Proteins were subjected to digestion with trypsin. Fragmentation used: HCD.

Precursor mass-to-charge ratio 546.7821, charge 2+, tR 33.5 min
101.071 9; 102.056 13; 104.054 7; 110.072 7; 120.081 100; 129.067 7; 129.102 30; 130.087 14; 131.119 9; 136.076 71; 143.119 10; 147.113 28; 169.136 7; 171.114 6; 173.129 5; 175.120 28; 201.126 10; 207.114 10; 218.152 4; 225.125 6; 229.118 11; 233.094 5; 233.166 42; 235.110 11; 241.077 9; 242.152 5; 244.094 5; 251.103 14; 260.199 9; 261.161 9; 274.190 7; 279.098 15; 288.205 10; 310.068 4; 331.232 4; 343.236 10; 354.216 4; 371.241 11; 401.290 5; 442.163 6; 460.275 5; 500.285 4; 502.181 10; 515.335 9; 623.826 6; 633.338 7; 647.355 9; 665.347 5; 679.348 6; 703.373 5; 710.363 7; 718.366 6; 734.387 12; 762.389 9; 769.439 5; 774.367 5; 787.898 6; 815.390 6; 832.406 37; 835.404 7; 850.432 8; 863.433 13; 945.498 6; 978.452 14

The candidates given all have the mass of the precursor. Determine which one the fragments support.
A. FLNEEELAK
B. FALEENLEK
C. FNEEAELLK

Selected: A, FLNEEELAK. Number of matched b and y ions: 8 for A, 2 for B and 3 for C.

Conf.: very likely, 90%
Fragment ions:
  120.081 Imm-F
  233.166 a2
  832.406 y7
  129.102 y1-18
  147.113 y1
  130.087 y1-17
  102.056 Imm-E
  201.126 y2-17
  502.181 int NEEE
  261.161 b2
  815.390 y7-17
  945.498 y8
  718.366 y6
  460.275 y4
  331.232 y3
  218.152 y2
Likely also present: LDESFEPVR, charge 2, m/z 546.27; its peaks: y1 175.120, b2 229.118, y2 274.190, y3 371.241, y4 500.285, y5 647.355, y6 734.387, y7 863.433, y8 978.452